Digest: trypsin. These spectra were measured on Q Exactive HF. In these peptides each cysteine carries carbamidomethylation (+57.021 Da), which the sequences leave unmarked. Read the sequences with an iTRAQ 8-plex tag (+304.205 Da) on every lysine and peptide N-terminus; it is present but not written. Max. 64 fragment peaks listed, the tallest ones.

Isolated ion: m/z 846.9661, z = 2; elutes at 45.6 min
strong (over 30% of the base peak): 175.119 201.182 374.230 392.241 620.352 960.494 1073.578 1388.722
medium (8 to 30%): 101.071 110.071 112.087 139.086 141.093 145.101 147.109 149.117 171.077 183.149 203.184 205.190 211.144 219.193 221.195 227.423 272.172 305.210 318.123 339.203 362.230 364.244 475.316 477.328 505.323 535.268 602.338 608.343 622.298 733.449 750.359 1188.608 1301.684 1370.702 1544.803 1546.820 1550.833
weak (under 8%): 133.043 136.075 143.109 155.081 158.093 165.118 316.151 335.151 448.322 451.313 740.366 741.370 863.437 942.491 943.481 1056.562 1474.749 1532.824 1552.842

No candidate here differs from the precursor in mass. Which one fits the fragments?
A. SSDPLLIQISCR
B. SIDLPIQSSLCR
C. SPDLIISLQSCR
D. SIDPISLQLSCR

The answer is SIDLPIQSSLCR, option B. Matched b and y ions by option: 5 for A, 14 for B, 6 for C and 10 for D.

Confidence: near certain
What each peak is:
mz,ion
101.071,imm Q
112.087,imm R-NH3
133.043,imm C(cam)
158.093,y1-NH3
175.119,y1
183.149,int. LP-CO
211.144,int. LP
305.210,cleaved tag
318.123,y2-NH3
335.151,y2
339.203,int. PIQ
364.244,a1
392.241,b1
477.328,a2
505.323,b2
535.268,y4
602.338,b3-H2O
620.352,b3
622.298,y5
733.449,b4
750.359,y6
863.437,y7
942.491,y8-H2O
943.481,y8-NH3
960.494,y8
1056.562,y9-NH3
1073.578,y9
1188.608,y10
1301.684,y11